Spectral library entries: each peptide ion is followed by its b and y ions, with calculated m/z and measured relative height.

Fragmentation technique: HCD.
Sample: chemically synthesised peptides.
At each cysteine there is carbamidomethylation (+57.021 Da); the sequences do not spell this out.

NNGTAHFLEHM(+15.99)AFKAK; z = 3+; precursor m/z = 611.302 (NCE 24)
147.113: 80 "y1"
218.150: 40 "y2"
229.093: 320 "b2"
286.115: 60 "b3"
346.245: 20 "y3"
387.162: 60 "b4"
424.726: 130 "y7^2+"
489.247: 60 "y8^2+"
545.789: 30 "y9^2+"
561.260: 70 "b10^2+"
564.350: 60 "y5"
619.324: 80 "y10^2+"
634.777: 50 "b11^2+"
687.853: 170 "y11^2+"
711.386: 60 "y6"
723.372: 240 "y12^2+"
743.830: 30 "b13^2+"
773.895: 290 "y13^2+"
802.406: 999 "y14^2+"
807.878: 60 "b14^2+"
843.396: 70 "b15^2+"
855.411: 30 "b8"
859.428: 180 "y15^2+"
977.487: 40 "y8"
984.453: 50 "b9"

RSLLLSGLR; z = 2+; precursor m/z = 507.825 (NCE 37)
175.119: 999 "y1"
244.140: 50 "b2"
288.203: 40 "y2"
292.200: 20 "b5^2+"
335.716: 20 "b6^2+"
345.224: 60 "y3"
357.224: 80 "b3"
432.257: 180 "y4"
470.309: 260 "b4"
545.341: 240 "y5"
583.393: 220 "b5"
658.425: 250 "y6"
670.425: 130 "b6"
727.446: 579 "b7"
771.509: 330 "y7"
840.530: 250 "b8"
858.541: 649 "y8"

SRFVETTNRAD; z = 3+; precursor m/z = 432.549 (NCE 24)
134.045: 180 "y1"
205.082: 50 "y2"
244.140: 120 "b2"
288.640: 120 "y5^2+"
310.164: 120 "b5^2+"
339.164: 140 "y6^2+"
360.687: 60 "b6^2+"
361.183: 130 "y3"
391.209: 410 "b3"
475.226: 999 "y4"
490.277: 759 "b4"
546.283: 120 "b9^2+"
576.274: 879 "y5"
581.802: 90 "b10^2+"
619.320: 759 "b5"
677.321: 699 "y6"
720.367: 200 "b6"
806.364: 80 "y7"
821.415: 20 "b7"

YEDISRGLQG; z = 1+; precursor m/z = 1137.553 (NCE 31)
204.098: 30 "y2"
293.113: 50 "b2"
374.203: 20 "y4"
408.140: 300 "b3"
521.224: 50 "b4"
530.305: 50 "y5"
608.256: 40 "b5"
617.337: 90 "y6"
730.421: 999 "y7"
764.357: 220 "b6"
821.379: 20 "b7"
845.448: 280 "y8"
934.463: 60 "b8"
974.490: 20 "y9"
1062.521: 90 "b9"

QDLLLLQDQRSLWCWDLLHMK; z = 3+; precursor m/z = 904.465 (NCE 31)
147.113: 74 "y1"
244.093: 481 "b2"
278.153: 130 "y2"
357.177: 629 "b3"
415.212: 407 "y3"
470.261: 259 "b4"
528.296: 111 "y4"
551.762: 37 "y8^2+"
641.380: 185 "y5"
756.407: 74 "y6"
886.940: 518 "y13^2+"
942.487: 130 "y7"
944.453: 278 "y14^2+"
1008.483: 518 "y15^2+"
1065.025: 999 "y16^2+"
1102.517: 185 "y8"
1121.567: 759 "y17^2+"
1178.109: 462 "y18^2+"
1234.651: 185 "y19^2+"
1288.597: 111 "y9"
1292.164: 74 "y20^2+"

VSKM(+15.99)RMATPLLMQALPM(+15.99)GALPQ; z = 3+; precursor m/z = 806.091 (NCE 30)
147.076: 180 "y1"
244.129: 999 "y2"
357.213: 30 "y3"
566.304: 10 "b10^2+"
622.846: 30 "b11^2+"
729.360: 10 "y7"
752.396: 30 "b13^2+"
787.914: 50 "b14^2+"
844.456: 30 "b15^2+"
921.464: 30 "b8"
1030.530: 20 "b19^2+"
1244.685: 20 "b11"

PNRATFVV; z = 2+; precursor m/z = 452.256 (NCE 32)
118.086: 170 "y1"
217.155: 100 "y2"
270.648: 100 "b5^2+"
344.182: 110 "b6^2+"
368.204: 50 "b3"
393.716: 10 "b7^2+"
439.241: 40 "b4"
540.289: 250 "b5"
687.357: 999 "b6"
692.409: 10 "y6"
786.426: 210 "b7"
806.452: 50 "y7"

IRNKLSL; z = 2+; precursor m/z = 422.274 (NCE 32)
132.102: 460 "y1"
219.134: 919 "y2"
256.669: 80 "b4^2+"
270.192: 100 "b2"
313.211: 529 "b5^2+"
356.727: 410 "b6^2+"
365.732: 619 "y6^2+"
384.235: 110 "b3"
512.330: 999 "b4"
625.414: 539 "b5"
712.446: 180 "b6"
730.457: 330 "y6"